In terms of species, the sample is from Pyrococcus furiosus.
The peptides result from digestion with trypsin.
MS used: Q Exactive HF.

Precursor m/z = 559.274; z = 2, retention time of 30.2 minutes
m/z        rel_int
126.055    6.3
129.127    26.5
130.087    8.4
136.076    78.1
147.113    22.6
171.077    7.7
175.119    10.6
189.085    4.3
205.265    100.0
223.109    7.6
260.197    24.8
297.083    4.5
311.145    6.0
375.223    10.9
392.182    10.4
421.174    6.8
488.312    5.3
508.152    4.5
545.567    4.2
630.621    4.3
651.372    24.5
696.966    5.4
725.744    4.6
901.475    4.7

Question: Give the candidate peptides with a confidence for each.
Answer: ESSYYIDIK
Confidence in the match: almost certain
Also possible: -

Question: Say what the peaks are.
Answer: 136.08 is imm Y, 260.20 is y2, 651.37 is y5, 147.11 is y1, 375.22 is y3, 392.18 is internal-YID, 130.09 is y1-NH3, 488.31 is y4, 901.48 is y7, 189.09 is a2

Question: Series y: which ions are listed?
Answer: y1, y2, y3, y4, y5 and y7.

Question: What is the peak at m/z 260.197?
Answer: m/z 260.197 is assigned as y2, that is, the last 2 residues (IK), charge 1+.